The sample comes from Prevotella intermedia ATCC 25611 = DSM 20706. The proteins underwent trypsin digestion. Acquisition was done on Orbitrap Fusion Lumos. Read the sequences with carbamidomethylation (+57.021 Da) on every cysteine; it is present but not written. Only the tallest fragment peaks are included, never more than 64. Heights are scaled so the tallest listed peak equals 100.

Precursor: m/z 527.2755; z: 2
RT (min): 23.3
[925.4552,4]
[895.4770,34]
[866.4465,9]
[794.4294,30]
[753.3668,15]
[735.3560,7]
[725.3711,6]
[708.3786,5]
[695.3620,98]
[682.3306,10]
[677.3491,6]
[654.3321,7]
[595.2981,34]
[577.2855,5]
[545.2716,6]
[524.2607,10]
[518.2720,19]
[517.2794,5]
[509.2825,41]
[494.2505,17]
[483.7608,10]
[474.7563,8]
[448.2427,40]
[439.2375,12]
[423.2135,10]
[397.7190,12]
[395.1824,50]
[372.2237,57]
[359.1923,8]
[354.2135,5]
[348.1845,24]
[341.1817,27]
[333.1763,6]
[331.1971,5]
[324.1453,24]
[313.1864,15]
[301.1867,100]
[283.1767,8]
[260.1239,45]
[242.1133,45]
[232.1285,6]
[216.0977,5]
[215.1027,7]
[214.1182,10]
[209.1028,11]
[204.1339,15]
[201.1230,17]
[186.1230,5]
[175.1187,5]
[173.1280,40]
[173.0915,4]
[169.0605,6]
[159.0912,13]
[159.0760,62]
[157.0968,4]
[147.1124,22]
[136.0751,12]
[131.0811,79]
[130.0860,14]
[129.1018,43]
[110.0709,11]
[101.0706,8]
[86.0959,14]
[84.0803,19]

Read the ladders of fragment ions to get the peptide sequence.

For precursor m/z 527.2755 and charge 2+: neutral mass 1052.536 Da.

Beginning at water plus a proton (19.018), read the y ions from the C-terminus:
y1 147.1124: +128.0946 = K
y2 204.1339: +57.0215 = G
y3 301.1867: +97.0528 = P
y4 372.2237: +71.0370 = A
y5 509.2825: +137.0588 = H
y6 695.3620: +186.0795 = W
y7 794.4294: +99.0674 = V
y8 895.4770: +101.0476 = T
Going from the last y ion to the whole peptide (MH+): 158.07 = a gap that may be A + S, or G + T (this step gives no order)

Stepping through the b ions from the N-terminus, beginning from a proton (1.007):
b2 159.0760: +158.0687 = a gap that may be A + S, or G + T (this step gives no order)
b3 260.1239: +101.0479 = T
b4 359.1923: +99.0684 = V
b5 545.2716: +186.0793 = W
b6 682.3306: +137.0590 = H
b7 753.3668: +71.0362 = A
MH+ - H2O - last b ion: 282.17 = a gap, left open

That gives [158.0687 Da]TVWHAPGK; these steps do not settle the rest.

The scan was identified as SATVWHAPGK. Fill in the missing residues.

Gap 158.0687 -> SA (158.069)
Calculated mass 1052.540 Da; observed 1052.536 Da.

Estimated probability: 0.99
Labelled peaks: 84.0803: K-NH3 immonium | 110.0709: H immonium | 129.1018: y1-H2O | 130.0860: y1-NH3 | 131.0811: a2 | 147.1124: y1 | 159.0760: b2 | 159.0912: W immonium | 173.0915: int. AT | 173.1280: int. TV-CO | 186.1230: y2-H2O | 201.1230: int. TV | 204.1339: y2 | 209.1028: int. HA | 232.1285: a3 | 242.1133: b3-H2O | 260.1239: b3 | 283.1767: y3-H2O | 301.1867: y3 | 324.1453: int. WH | 331.1971: a4 | 341.1817: b4-H2O | 348.1845: y6++ | 354.2135: y4-H2O | 359.1923: b4 | 372.2237: y4 | 395.1824: int. WHA | 397.7190: y7++ | 423.2135: int. VWH | 439.2375: y8-H2O++ | 448.2427: y8++ | 474.7563: y9-H2O++ | 483.7608: y9++ | 494.2505: int. VWHA | 509.2825: y5 | 517.2794: a5 | 518.2720: p-H2O++ | 524.2607: int. TVWH | 545.2716: b5 | 654.3321: a6 | 682.3306: b6 | 695.3620: y6 | 725.3711: a7 | 735.3560: b7-H2O | 753.3668: b7 | 794.4294: y7 | 895.4770: y8